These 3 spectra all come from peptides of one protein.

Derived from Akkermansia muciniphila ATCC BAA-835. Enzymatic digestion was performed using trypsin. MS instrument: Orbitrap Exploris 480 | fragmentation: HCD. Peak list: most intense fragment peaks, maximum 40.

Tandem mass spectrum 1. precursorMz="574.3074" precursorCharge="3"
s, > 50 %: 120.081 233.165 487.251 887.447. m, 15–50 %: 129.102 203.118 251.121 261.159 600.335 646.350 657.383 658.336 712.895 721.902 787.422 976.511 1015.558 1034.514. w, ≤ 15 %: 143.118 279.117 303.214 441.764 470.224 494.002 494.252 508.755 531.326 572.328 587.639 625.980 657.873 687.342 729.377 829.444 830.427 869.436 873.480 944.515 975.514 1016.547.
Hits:
- FMEGLKAANIDLDRK (confidence 0.99)
What each peak is:
303.21	y2
531.33	y4
646.35	y5
873.48	y7
944.52	y8
1015.56	y9
572.33	y10++
657.38	y12++
721.90	y13++
787.42	y14++
279.12	b2
129.10	y1-H2O
712.90	y13-H2O++
830.43	b8-H2O
251.12	a2
120.08	F immonium
Probably mixed in: LFGTEIPNEK (2+), giving b2 261.16, y4 487.25, y5 600.34, y6 729.38, y8 887.45, y9 1034.51

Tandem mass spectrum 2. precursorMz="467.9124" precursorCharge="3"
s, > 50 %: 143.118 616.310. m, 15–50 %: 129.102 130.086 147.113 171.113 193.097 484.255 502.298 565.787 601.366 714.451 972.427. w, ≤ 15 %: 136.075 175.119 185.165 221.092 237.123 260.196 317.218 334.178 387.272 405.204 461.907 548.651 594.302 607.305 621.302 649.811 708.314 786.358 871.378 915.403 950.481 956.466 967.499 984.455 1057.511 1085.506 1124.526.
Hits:
- GLTYSRFMEGLK (confidence 0.99)
What each peak is:
147.11	y1
260.20	y2
317.22	y3
967.50	y8
484.26	y8++
565.79	y9++
616.31	y10++
171.11	b2
956.47	b8
1085.51	b9
129.10	y1-H2O
130.09	y1-NH3
950.48	y8-NH3
607.31	y10-H2O++
1124.53	b10-H2O
143.12	a2
1057.51	a9
461.91	precursor-H2O+++
136.08	Y immonium
Probably mixed in: GYIVDLVR (2+), giving y1 175.12, b2 221.09, b3 334.18, y3 387.27, y4 502.30, y5 601.37, y6 714.45

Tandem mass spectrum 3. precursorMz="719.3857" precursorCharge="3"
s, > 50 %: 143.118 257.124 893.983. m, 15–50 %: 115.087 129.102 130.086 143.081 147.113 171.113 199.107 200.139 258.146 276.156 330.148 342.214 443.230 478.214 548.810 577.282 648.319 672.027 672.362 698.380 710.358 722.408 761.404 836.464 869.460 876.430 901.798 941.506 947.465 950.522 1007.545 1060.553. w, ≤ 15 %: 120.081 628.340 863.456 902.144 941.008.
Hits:
- AANIDLDRKVLADLAVSDEK (confidence 0.90)
What each peak is:
147.11	y1
276.16	y2
478.21	y4
577.28	y5
648.32	y6
761.40	y7
876.43	y8
947.47	y9
1060.55	y10
722.41	y13++
836.46	y15++
893.98	y16++
950.52	y17++
1007.55	y18++
672.03	y18+++
143.08	b2
257.12	b3
548.81	b10++
698.38	b13++
941.01	b18++
129.10	y1-H2O
130.09	y1-NH3
258.15	y2-H2O
115.09	a2
143.12	internal-AV-CO
171.11	internal-AV
672.36	y18+++ iso1
941.51	b18++ iso1

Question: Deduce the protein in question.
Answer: Large ribosomal subunit protein bL20 (rplT, B2ULJ1).

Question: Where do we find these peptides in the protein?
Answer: GLTYSRFMEGLK (73-84), FMEGLKAANIDLDRK (79-93), AANIDLDRKVLADLAVSDEK (85-104).

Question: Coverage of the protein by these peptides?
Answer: Coverage = 32/127 residues = 25%.